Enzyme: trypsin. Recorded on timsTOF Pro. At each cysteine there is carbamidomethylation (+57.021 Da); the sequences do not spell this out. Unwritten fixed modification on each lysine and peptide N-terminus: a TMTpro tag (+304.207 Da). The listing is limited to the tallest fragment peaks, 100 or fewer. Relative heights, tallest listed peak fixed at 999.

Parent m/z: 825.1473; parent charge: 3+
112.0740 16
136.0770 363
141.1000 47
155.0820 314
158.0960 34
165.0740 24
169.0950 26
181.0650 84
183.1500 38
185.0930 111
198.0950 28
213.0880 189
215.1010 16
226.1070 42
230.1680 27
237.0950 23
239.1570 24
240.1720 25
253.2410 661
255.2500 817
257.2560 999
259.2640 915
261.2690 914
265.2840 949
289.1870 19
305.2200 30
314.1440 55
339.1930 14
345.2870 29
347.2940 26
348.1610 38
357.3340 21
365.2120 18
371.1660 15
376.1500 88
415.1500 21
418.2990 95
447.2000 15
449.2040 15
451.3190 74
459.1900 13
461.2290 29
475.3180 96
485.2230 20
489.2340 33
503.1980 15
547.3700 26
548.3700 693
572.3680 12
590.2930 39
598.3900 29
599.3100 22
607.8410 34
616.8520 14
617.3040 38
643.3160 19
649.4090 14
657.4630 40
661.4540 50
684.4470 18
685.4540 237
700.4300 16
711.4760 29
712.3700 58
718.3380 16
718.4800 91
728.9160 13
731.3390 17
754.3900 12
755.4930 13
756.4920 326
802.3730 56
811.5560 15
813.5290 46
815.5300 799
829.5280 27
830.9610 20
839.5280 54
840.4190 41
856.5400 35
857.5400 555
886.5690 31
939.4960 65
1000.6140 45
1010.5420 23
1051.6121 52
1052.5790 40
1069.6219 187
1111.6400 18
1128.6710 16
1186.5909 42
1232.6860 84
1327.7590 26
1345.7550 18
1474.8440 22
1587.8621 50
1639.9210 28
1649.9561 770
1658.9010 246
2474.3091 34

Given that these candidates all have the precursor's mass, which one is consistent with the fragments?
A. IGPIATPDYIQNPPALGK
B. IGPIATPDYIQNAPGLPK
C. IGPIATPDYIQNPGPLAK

B, i.e. IGPIATPDYIQNAPGLPK. Match counts for b and y ions: 14 for A, 19 for B and 14 for C.

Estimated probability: 99%
Peak annotations:
136.0770 imm(Y)
314.1440 int QNA
376.1500 int PDY
418.2990 b1
451.3190 y1
475.3180 b2
489.2340 int PDYI
548.3700 y2
572.3680 b3
657.4630 a4
661.4540 y3
685.4540 b4
718.4800 y4
731.3390 int PDYIQN
756.4920 b5
815.5300 y5
839.5280 b6-H2O
857.5400 b6
886.5690 y6
1000.6140 y7
1051.6121 b8-H2O
1069.6219 b8
1111.6400 y8-NH3
1128.6710 y8
1232.6860 b9
1327.7590 b10-H2O
1345.7550 b10
1587.8621 b12
1658.9010 b13